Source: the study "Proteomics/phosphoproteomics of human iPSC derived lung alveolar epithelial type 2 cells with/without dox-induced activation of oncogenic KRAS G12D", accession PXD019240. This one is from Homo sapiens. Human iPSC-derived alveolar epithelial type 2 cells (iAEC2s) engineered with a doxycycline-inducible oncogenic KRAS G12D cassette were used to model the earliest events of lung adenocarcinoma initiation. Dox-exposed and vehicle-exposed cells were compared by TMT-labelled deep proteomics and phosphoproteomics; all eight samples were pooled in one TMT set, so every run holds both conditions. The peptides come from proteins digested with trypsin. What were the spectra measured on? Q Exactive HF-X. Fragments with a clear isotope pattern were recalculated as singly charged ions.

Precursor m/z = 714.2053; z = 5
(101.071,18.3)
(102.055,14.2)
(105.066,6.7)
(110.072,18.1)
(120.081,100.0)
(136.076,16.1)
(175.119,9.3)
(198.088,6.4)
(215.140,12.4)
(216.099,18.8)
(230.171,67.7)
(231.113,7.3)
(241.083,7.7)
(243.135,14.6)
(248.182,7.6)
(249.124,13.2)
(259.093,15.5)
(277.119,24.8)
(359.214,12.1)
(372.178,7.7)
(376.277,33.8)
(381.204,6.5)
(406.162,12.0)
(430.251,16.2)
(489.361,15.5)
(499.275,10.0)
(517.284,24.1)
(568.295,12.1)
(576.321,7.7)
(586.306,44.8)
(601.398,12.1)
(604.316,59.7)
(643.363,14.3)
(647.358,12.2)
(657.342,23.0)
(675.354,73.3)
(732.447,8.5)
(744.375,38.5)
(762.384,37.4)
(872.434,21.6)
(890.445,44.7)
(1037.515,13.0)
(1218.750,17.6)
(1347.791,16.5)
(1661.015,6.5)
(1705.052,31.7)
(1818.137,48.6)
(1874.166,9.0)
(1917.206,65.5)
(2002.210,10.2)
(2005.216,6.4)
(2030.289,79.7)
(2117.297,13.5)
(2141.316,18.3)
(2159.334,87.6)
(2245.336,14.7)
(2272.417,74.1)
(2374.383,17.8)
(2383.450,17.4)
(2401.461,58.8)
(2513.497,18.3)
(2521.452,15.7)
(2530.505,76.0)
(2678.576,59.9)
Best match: [TMT6plex]-EASSASQFEELEIVLK[TMT6plex]EK[TMT6plex]ENELK[TMT6plex] (very strong, 99%)
Modified residues: a TMT 6/10/11-plex tag on the N-terminus, a TMT 6/10/11-plex tag on K16, a TMT 6/10/11-plex tag on K18 and a TMT 6/10/11-plex tag on K23
Calculated monoisotopic mass: 3565.9902 Da
Error: -0.0 ppm
Intensity explained: 85%
Cleavages seen: 20 of 22
Taxon: Homo sapiens
Order not fixed by the main ion series: K18-E19, N20-E21
Annotated peaks:
(101.071,18.3) = Imm-Q
(102.055,14.2) = Imm-E
(105.066,6.7) = ?
(110.072,18.1) = ?
(120.081,100.0) = Imm-F
(136.076,16.1) = ?
(175.119,9.3) = ?
(198.088,6.4) = internal SQ-H2O
(215.140,12.4) = internal EL-CO
(216.099,18.8) = internal SQ
(230.171,67.7) = cleaved tag
(231.113,7.3) = ?
(241.083,7.7) = internal EE-H2O
(243.135,14.6) = internal EL
(248.182,7.6) = ?
(249.124,13.2) = internal FE-CO
(259.093,15.5) = internal EE
(277.119,24.8) = internal FE
(359.214,12.1) = b1
(372.178,7.7) = internal EEL
(376.277,33.8) = y1
(381.204,6.5) = ?
(406.162,12.0) = internal FEE
(430.251,16.2) = b2
(489.361,15.5) = y2
(499.275,10.0) = b3-H2O
(517.284,24.1) = b3
(568.295,12.1) = ?
(576.321,7.7) = a4
(586.306,44.8) = b4-H2O
(601.398,12.1) = ?
(604.316,59.7) = b4
(643.363,14.3) = ?
(647.358,12.2) = a5
(657.342,23.0) = b5-H2O
(675.354,73.3) = b5
(732.447,8.5) = y4
(744.375,38.5) = b6-H2O
(762.384,37.4) = b6
(872.434,21.6) = b7-H2O
(890.445,44.7) = b7
(1037.515,13.0) = b8
(1218.750,17.6) = y6
(1347.791,16.5) = y7
(1661.015,6.5) = ?
(1705.052,31.7) = y8
(1818.137,48.6) = y9
(1874.166,9.0) = ?
(1917.206,65.5) = y10
(2002.210,10.2) = ?
(2005.216,6.4) = ?
(2030.289,79.7) = y11
(2117.297,13.5) = ?
(2141.316,18.3) = y12-H2O
(2159.334,87.6) = y12
(2245.336,14.7) = ?
(2272.417,74.1) = y13
(2374.383,17.8) = ?
(2383.450,17.4) = y14-H2O
(2401.461,58.8) = y14
(2513.497,18.3) = y15-NH3
(2521.452,15.7) = ?
(2530.505,76.0) = y15
(2678.576,59.9) = ?